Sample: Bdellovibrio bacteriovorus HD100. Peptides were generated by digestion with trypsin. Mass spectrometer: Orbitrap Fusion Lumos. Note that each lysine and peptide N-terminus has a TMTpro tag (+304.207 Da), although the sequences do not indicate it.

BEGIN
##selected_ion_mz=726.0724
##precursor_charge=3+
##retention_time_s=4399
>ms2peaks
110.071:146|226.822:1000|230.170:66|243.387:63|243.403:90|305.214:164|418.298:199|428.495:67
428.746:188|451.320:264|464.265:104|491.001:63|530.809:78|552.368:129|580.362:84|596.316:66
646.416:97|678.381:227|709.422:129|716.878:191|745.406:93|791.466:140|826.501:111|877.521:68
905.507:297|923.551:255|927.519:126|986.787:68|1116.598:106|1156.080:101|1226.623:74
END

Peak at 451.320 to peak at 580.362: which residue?
Difference 129.042, in line with glutamate (E) (residue mass 129.043).

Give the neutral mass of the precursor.
The expression (m/z − 1.00728) × 3 evaluates to 2175.195 Da.

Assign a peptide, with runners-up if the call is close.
{"IMEINPNHPVFEK": "near certain"}

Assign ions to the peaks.
Imm-H: 110.071
intact tag: 305.214
b1: 418.298
y1: 451.320
y6++: 530.809
y2: 580.362
b3: 678.381
y3-H2O: 709.422
b10-NH3++: 716.878
b4: 791.466
y4: 826.501
b5: 905.507
y5: 923.551
b7: 1116.598

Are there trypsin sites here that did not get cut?
No site was missed.

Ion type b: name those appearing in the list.
b1, b3, b4, b5 and b7.

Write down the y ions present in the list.
y1, y2, y4, y5 and y6.

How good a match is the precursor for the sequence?
Theoretical m/z = 726.0742, thus error = -2.5 ppm.